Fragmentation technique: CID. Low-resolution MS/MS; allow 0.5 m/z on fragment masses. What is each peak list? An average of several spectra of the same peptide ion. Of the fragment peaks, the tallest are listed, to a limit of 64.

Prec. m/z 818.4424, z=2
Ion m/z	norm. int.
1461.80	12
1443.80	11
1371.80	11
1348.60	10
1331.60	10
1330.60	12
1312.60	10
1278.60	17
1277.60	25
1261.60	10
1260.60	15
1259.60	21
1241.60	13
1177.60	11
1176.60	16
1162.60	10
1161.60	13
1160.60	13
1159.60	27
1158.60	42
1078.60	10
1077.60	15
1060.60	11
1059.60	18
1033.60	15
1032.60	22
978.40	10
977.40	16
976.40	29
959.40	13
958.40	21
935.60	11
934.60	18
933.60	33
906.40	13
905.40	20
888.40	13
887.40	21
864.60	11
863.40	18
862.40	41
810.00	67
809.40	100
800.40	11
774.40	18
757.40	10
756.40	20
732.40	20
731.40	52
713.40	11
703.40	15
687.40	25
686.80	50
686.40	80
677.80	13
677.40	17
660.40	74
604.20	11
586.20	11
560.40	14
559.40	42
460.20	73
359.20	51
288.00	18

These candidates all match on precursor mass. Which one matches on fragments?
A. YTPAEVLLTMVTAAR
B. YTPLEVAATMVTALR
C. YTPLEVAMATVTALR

C: YTPLEVAMATVTALR.

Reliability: confident, 99%
Marked peaks:
ion	m/z
y3	359.20
y4	460.20
y5	559.40
y5 isotope	560.40
b5-H2O	586.20
b5	604.20
y6	660.40
y13++	686.40
b6	703.40
y7-H2O	713.40
y7	731.40
y7 isotope	732.40
b7-H2O	756.40
b7-H2O isotope	757.40
b7	774.40
prec-H2O++	809.40
y8	862.40
y8 isotope	863.40
b8-H2O	887.40
b8-H2O isotope	888.40
b8	905.40
b8 isotope	906.40
y9	933.60
y9 isotope	934.60
b9-H2O	958.40
b9-H2O isotope	959.40
b9	976.40
b9 isotope	977.40
y10	1032.60
y10 isotope	1033.60
b10	1077.60
b10 isotope	1078.60
b11-H2O	1158.60
b11-H2O isotope	1159.60
y11	1161.60
y11 isotope	1162.60
b11	1176.60
b11 isotope	1177.60
b12-H2O	1259.60
b12-H2O isotope	1260.60
b12	1277.60
b12 isotope	1278.60
b13-H2O	1330.60
b13-H2O isotope	1331.60
b13	1348.60
y13	1371.80
b14-H2O	1443.80
b14	1461.80